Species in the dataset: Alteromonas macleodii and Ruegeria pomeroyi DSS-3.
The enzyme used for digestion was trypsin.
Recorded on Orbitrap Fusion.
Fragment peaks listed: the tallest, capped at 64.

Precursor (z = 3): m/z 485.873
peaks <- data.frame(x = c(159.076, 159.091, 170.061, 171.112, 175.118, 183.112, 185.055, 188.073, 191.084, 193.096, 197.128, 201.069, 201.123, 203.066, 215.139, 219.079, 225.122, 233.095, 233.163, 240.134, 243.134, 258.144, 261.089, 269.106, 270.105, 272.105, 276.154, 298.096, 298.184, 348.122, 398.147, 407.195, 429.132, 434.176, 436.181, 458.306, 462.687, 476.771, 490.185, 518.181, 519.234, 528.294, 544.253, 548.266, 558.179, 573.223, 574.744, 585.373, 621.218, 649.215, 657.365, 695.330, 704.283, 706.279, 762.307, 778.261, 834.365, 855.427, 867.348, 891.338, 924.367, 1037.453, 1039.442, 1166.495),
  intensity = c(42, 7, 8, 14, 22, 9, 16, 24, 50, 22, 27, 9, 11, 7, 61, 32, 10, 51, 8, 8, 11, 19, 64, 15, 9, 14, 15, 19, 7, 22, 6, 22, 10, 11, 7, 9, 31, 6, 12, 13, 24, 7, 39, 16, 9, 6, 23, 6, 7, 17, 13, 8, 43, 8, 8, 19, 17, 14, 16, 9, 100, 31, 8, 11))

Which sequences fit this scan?
* ASMEIGYC(cam)HMEK, probability 0.99

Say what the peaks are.
* 159.076 = b2
* 258.144 = y2-H2O
* 272.105 = b3-H2O
* 276.154 = y2
* 348.122 = int. SME
* 398.147 = int. HME
* 407.195 = y3
* 434.176 = y6++
* 462.687 = y7++
* 518.181 = int. GYC(cam)H
* 519.234 = y8++
* 544.253 = y4
* 558.179 = int. C(cam)HME
* 574.744 = y9-H2O++
* 704.283 = y5
* 867.348 = y6
* 924.367 = y7
* 1037.453 = y8
* 1166.495 = y9

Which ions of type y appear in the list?
y2, y3, y4, y5, y6, y7, y8 and y9.

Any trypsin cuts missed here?
None were missed.

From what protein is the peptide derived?
Cyclase, putative (SPO0835, Q5LV67, Ruegeria pomeroyi), residues 216 to 227.

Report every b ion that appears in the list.
b2.